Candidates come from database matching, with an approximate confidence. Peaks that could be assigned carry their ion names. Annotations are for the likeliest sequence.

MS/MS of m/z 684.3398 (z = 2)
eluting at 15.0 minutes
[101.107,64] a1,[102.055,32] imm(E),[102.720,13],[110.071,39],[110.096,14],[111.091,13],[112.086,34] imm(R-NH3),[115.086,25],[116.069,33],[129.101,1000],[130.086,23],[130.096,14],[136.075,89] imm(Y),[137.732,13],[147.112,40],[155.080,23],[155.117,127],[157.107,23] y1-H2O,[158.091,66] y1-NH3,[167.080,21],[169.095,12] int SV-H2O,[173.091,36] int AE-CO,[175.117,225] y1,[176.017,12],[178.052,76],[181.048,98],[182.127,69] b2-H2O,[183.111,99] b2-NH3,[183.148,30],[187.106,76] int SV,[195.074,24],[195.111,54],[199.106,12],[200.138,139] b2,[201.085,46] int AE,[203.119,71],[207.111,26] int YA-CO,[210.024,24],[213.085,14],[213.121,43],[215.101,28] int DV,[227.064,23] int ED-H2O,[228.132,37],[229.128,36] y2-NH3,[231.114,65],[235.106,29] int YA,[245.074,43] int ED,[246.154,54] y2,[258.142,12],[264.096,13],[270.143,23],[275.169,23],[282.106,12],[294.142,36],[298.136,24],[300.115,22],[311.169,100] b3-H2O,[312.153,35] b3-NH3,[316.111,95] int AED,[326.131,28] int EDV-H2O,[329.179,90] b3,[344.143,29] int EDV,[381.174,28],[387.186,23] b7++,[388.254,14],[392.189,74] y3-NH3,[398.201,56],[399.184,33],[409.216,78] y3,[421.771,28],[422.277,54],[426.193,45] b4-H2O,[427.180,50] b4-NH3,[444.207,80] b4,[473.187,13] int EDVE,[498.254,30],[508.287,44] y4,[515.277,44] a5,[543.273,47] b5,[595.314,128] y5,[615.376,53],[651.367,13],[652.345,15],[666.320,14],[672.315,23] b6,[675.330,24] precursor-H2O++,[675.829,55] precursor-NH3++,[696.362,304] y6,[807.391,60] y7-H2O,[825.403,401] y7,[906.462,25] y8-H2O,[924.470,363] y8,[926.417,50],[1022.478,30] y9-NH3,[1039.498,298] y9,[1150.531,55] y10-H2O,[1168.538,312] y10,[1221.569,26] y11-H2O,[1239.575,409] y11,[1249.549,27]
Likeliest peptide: KAEDVETSVYAR
ID confidence: 0.99
Modified residues: none
Explained intensity: 65%
Bond coverage: 11 of 11
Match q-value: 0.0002
Protein: DNA-directed RNA polymerase subunit beta' (rpoC, Q8CJT1)
Position in protein: 907-918
Organism: Streptomyces coelicolor
Measured neutral mass: 1366.665 Da

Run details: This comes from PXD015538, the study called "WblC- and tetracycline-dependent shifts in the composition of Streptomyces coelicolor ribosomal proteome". The sample was prepared from Streptomyces coelicolor A3(2). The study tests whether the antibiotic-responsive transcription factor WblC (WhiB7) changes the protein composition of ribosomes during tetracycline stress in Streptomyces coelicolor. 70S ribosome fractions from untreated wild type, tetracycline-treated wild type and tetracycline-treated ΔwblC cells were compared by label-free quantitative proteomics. The sample: strain: A3(2); material: 70S ribosome fraction; genotype: wild type; treatment: untreated. Proteins were digested with trypsin. Instrument used: Q Exactive. Fragmentation used: HCD.